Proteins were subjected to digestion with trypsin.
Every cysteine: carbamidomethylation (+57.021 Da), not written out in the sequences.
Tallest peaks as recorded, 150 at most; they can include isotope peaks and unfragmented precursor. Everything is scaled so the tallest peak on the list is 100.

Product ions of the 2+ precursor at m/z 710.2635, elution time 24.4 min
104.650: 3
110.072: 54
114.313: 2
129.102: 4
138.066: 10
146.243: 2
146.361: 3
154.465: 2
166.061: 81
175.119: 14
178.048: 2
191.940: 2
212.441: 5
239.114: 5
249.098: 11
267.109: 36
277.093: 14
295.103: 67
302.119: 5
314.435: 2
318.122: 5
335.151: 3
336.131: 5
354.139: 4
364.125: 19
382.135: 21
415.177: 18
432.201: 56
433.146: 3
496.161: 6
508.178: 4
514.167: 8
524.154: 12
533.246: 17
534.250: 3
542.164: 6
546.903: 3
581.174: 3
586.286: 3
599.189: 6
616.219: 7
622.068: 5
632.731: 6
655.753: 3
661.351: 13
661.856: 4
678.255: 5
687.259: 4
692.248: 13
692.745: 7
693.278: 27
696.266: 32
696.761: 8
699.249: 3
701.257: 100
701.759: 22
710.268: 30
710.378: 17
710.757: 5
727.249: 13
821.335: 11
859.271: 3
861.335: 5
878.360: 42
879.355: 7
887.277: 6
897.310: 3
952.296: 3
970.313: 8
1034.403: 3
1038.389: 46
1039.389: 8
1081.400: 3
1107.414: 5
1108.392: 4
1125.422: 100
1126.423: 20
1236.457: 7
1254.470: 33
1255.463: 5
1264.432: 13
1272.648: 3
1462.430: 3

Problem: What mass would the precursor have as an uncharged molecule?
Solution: 1418.512 Da; that is (m/z − 1.00728) times 2.

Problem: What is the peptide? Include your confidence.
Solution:
1) [Formyl]-HESCGQCTPCR [0.90]

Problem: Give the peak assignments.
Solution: 110.072 (immonium H), 138.066 (a1), 166.061 (b1), 175.119 (y1), 267.109 (a2), 277.093 (b2-H2O), 295.103 (b2), 318.122 (y2-NH3), 335.151 (y2), 354.139 (a3), 364.125 (b6^2), 382.135 (b3), 415.177 (y3-NH3), 432.201 (y3), 433.146 (int SCGQ), 514.167 (a4), 524.154 (b4-H2O), 533.246 (y4), 534.250 (y4+i), 542.164 (b4), 581.174 (b5-H2O), 599.189 (b5), 693.278 (y5), 699.249 (a6), 701.257 (precursor-H2O^2), 701.759 (precursor-H2O^2+i), 727.249 (b6), 821.335 (y6), 861.335 (y7-NH3), 878.360 (y7), 887.277 (b7), 970.313 (b8-H2O), 1038.389 (y8), 1039.389 (y8+i), 1107.414 (y9-H2O), 1108.392 (y9-NH3), 1125.422 (y9), 1126.423 (y9+i), 1236.457 (y10-H2O), 1254.470 (y10), 1255.463 (y10+i)

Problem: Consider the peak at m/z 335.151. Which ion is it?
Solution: The peak at m/z 335.151 is the ion y2, which here means the last 2 residues (CR), charge 1+.